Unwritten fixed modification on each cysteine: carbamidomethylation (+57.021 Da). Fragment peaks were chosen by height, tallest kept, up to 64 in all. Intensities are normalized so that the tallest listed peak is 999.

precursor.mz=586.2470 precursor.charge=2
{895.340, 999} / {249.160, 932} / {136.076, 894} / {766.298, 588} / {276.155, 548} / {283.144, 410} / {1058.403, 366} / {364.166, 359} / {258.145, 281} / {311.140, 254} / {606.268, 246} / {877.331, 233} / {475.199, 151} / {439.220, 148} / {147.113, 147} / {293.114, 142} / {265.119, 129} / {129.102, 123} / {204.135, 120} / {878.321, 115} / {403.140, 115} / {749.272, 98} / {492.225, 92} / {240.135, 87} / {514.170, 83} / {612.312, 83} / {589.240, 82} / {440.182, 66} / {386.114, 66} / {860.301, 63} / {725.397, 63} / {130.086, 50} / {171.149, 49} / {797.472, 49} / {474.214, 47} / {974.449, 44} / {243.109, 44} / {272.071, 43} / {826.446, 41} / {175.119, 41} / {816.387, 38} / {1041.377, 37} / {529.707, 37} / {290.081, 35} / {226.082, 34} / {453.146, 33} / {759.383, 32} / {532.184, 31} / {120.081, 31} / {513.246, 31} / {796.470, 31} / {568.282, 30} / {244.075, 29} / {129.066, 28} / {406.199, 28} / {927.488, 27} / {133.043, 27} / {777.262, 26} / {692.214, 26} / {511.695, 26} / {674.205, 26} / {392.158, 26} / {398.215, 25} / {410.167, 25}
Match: LYECNQCGK
P(correct): 85%
Also possible: IYECNQCGK (15%)
The I/L forms fit the peaks equally well.
Modified residues: only the fixed ones
Theoretical neutral mass: 1170.4798 Da
Precursor mass error: -0.3 ppm
Explained intensity: 69%
Bond coverage: 8 of 8
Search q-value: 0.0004
Measured neutral mass: 1170.479 Da
Order not fixed by the main ion series: none
Fragment matches for the leading candidate: y7 895.340, a2 249.160, Imm-Y 136.076, y6 766.298, y8 1058.403, y3 364.166, y5 606.268, y7-H2O 877.331, y4-NH3 475.199, y1 147.113, internal-YE 293.114, internal-YE-CO 265.119, y1-H2O 129.102, y2 204.135, y7-NH3 878.321, internal-CNQ 403.140, y6-NH3 749.272, y4 492.225, y5-NH3 589.240, y1-NH3 130.086, y4-H2O 474.214, internal-NQ 243.109, internal-EC-H2O 272.071, y8-NH3 1041.377, y8 2+ 529.707, internal-EC 290.081, internal-YEC 453.146, internal-ECNQ 532.184, b3 406.199, Imm-C(cam) 133.043

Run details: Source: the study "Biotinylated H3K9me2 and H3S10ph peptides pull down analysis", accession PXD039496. Source species: Mus musculus. Recorded for this sample: strain: EGFP-SSC cell line; material: spermatogonial stem cell lysate; treatment: H3K9me2 peptide bait; time: 48 h differentiation co-culture; extract: biotin-streptavidin peptide pull-down, on-bead digest. Protease used: trypsin. Instrument | Orbitrap Fusion Lumos. Peaks come from MaxQuant's processed lists, in which most multiply charged fragments are given as 1+.